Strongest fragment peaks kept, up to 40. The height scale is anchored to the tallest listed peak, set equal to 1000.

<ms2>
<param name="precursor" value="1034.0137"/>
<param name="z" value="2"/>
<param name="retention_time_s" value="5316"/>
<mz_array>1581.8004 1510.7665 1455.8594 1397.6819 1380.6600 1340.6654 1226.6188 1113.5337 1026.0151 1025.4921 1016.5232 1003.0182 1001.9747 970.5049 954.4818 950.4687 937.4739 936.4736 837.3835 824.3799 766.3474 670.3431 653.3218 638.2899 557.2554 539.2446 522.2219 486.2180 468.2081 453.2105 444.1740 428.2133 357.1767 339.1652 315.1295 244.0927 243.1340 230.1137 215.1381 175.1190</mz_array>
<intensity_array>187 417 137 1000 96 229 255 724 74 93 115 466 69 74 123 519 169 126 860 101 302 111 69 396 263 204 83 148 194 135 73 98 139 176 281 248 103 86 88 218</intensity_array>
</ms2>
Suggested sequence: ELNEALGNLYIAQGQYDR [0.99]
Modifications: none | Explained intensity: 85% | Bond coverage: 14 of 17 | Observed mass: 2066.013 Da | Order taken from the database: E1-L2, G14-Q15, Y16-D17
Fragment ions:
m/z 175.1190: y1
m/z 215.1381: a2
m/z 243.1340: b2
m/z 244.0927: internal NE
m/z 315.1295: internal NEA
m/z 339.1652: b3-H2O
m/z 357.1767: b3
m/z 428.2133: internal LNEA
m/z 453.2105: y3
m/z 468.2081: b4-H2O
m/z 486.2180: b4
m/z 539.2446: b5-H2O
m/z 557.2554: b5
m/z 638.2899: y5
m/z 670.3431: b6
m/z 766.3474: y6
m/z 824.3799: b8-NH3
m/z 837.3835: y7
m/z 936.4736: b9-H2O
m/z 950.4687: y8
m/z 954.4818: b9
m/z 1025.4921: precursor-NH3++
m/z 1113.5337: y9
m/z 1226.6188: y10
m/z 1340.6654: y11
m/z 1380.6600: y12-NH3
m/z 1397.6819: y12
m/z 1510.7665: y13
m/z 1581.8004: y14

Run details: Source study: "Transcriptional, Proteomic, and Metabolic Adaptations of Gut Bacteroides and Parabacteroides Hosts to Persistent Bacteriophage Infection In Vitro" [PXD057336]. The digestion used trypsin. Recorded with HCD fragmentation (instrument: Orbitrap Exploris 480).